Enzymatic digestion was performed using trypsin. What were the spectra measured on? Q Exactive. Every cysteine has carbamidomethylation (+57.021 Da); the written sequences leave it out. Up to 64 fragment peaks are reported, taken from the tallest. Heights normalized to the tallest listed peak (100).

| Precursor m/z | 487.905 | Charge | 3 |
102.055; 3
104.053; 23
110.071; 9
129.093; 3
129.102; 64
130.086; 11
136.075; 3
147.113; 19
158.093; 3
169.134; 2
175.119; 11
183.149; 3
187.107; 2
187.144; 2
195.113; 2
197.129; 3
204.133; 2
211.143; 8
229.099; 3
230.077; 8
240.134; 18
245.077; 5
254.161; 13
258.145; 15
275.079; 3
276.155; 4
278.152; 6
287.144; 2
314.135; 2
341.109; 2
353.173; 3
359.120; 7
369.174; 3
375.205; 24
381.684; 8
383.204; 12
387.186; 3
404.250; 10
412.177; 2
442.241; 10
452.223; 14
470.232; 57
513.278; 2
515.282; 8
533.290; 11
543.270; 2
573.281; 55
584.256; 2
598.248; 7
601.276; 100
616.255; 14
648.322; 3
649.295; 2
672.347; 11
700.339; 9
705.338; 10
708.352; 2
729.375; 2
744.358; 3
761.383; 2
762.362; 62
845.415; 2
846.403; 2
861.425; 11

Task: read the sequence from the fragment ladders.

Precursor m/z 487.905, charge 3+, neutral mass 1460.693 Da.

y series, C-terminal residue first, counted from water plus a proton (19.018):
y1 147.113: +128.095 = K
y2 276.155: +129.042 = E
y3 404.250: +128.095 = K
y4 533.290: +129.040 = E
y5 648.322: +115.032 = D
y6 705.338: +57.016 = G
y7 762.362: +57.024 = G
y8 861.425: +99.063 = V
Difference between MH+ and the last y ion: 600.28 = a gap (residues unknown)

b series, N-terminal residue first, counted from a proton (1.007):
b2 254.161: +253.154 = a gap, perhaps P + R
b3 383.204: +129.043 = E
b4 470.232: +87.028 = S
b5 601.276: +131.044 = M
b6 700.339: +99.063 = V

From these steps alone: <253.154>ESMVGGDEKEK.

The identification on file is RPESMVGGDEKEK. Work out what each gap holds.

253.154: RP, 253.154 by calculation
Calculated mass 1460.693 Da; observed 1460.693 Da.

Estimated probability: 99%
What each peak is:
102.055,E immonium
104.053,M immonium
129.102,y1-H2O
130.086,y1-NH3
147.113,y1
230.077,GGD internal
245.077,DE internal
254.161,b2
258.145,y2-H2O
276.155,y2
314.135,PES internal
353.173,y6++
359.120,GGDE internal
369.174,EKE-H2O internal
381.684,y7++
383.204,b3
387.186,EKE internal
404.250,y3
442.241,a4
452.223,b4-H2O
470.232,b4
515.282,y4-H2O
533.290,y4
573.281,a5
584.256,b5-NH3
601.276,b5
648.322,y5
649.295,b12-H2O++
672.347,a6
700.339,b6
705.338,y6
744.358,y7-H2O
762.362,y7
861.425,y8